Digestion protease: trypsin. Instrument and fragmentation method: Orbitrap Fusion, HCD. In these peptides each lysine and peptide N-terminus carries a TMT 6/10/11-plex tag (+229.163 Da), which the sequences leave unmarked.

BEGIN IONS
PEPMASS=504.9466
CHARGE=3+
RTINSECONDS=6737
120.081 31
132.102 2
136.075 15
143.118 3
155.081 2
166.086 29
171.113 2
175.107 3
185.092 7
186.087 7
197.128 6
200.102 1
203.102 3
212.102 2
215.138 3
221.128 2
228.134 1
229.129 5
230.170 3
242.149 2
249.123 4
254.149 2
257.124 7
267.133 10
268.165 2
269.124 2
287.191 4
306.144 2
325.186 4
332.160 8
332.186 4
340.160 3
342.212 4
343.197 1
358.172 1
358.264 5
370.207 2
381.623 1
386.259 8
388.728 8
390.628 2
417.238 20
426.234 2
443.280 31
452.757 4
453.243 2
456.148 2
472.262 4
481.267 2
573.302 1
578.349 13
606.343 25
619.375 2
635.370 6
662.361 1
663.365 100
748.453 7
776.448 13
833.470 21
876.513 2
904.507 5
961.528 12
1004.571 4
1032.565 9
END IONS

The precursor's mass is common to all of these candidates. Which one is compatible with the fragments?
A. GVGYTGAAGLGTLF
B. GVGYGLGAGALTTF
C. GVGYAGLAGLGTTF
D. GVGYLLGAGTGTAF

Chosen: B (GVGYGLGAGALTTF).

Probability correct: 0.99
Ions assigned: 120.081 = F immonium; 136.075 = Y immonium; 143.118 = internal GL-CO; 166.086 = y1+; 171.113 = internal GL; 175.107 = internal TT-CO; 185.092 = internal TT-H2O; 186.087 = internal GAG; 197.128 = internal LT-H2O; 200.102 = internal AGA; 203.102 = internal TT; 215.138 = internal LT; 228.134 = internal GLG; 230.170 = whole tag; 242.149 = internal LGA; 249.123 = y2-H2O+; 257.124 = internal GAGA; 267.133 = y2+; 287.191 = b1+; 343.197 = internal GALT; 358.264 = a2+; 386.259 = b2+; 443.280 = b3+; 481.267 = y4+; 578.349 = a4+; 606.343 = b4+; 635.370 = a5+; 663.365 = b5+; 748.453 = a6+; 776.448 = b6+; 833.470 = b7+; 876.513 = a8+; 904.507 = b8+; 961.528 = b9+; 1004.571 = a10+; 1032.565 = b10+